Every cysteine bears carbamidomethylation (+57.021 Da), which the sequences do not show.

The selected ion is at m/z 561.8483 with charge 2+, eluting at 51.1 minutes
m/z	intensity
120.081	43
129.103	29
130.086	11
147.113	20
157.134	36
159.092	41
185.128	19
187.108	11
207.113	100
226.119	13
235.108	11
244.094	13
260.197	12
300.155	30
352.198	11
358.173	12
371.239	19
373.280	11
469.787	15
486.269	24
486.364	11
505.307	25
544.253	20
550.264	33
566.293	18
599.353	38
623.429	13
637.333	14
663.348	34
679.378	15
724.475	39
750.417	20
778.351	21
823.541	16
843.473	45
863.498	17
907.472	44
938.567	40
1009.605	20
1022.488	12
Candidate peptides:
#1 LADVTHLLLK (prob. 99%)
Modified residues: none | Chemical formula: C52H91N13O14 | Mass error: +1.1 ppm | Cleavages seen: 9 of 9 | Species: Homo sapiens | Neutral mass: 1121.682 Da
Assignments: y1 at 147.113, y2 at 260.197, y3 at 373.280, y4 at 486.364, y5 at 623.429, y6 at 724.475, y7 at 823.541, y8 at 938.567, y8(2+) at 469.787, y9 at 1009.605, y9(2+) at 505.307, b2 at 185.128, b3 at 300.155, b6 at 637.333, b7 at 750.417, b8 at 863.498, y1-H2O at 129.103, y1-NH3 at 130.086, a2 at 157.134, internal THL at 352.198

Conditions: Taxonomy: Homo sapiens. Ion dissociation was performed by HCD.